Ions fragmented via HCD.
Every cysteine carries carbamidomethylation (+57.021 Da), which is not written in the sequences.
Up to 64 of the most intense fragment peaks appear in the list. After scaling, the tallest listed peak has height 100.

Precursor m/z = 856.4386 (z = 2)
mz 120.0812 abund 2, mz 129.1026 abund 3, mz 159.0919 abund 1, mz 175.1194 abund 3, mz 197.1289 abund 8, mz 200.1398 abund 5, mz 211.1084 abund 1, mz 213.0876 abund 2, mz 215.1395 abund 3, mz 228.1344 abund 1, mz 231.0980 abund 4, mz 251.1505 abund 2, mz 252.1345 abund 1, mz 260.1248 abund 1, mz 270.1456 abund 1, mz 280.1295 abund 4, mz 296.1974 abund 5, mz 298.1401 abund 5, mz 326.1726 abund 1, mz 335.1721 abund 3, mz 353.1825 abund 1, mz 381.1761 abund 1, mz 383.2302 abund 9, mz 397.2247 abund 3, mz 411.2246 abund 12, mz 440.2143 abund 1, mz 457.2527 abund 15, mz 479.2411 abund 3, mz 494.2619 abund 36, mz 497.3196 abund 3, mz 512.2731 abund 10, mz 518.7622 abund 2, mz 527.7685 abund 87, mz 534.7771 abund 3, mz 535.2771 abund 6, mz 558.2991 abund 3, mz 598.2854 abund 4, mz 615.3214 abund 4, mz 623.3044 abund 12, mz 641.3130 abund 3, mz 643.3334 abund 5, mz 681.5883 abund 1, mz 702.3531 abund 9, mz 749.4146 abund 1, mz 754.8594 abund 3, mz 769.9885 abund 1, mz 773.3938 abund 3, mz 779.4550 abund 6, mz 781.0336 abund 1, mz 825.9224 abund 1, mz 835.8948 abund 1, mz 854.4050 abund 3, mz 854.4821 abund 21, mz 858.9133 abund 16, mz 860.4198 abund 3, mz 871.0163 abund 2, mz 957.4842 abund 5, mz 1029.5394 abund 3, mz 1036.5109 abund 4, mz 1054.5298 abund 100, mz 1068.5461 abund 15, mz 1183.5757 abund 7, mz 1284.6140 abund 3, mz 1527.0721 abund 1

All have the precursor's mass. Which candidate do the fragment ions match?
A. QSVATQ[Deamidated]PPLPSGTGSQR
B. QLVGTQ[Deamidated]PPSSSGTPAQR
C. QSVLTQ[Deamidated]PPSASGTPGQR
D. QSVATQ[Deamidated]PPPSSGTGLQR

Candidate C, QSVLTQ[Deamidated]PPSASGTPGQR. Matching b and y ions: 1 for A, 1 for B, 13 for C and 1 for D.

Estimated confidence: 95%
Alternative assignments: QVSLTQ[Deamidated]PPSASGTPGQR (prob. 5%)
Ions assigned (top candidate): 175.1194 = y1, 457.2527 = y4, 558.2991 = y5, 615.3214 = y6, 702.3531 = y7, 773.3938 = y8, 860.4198 = y9, 957.4842 = y10, 479.2411 = y10^2+, 1054.5298 = y11, 527.7685 = y11^2+, 1183.5757 = y12, 1284.6140 = y13, 1036.5109 = y11-H2O, 518.7622 = y11-H2O^2+, 298.1401 = b3-NH3, 411.2246 = b4-NH3, 512.2731 = b5-NH3, 641.3130 = b6-NH3, 197.1289 = LT-H2O internal, 213.0876 = TQ[Deamidated]-H2O internal, 215.1395 = LT internal, 231.0980 = TQ[Deamidated] internal, 353.1825 = PPSA internal, 440.2143 = PPSAS internal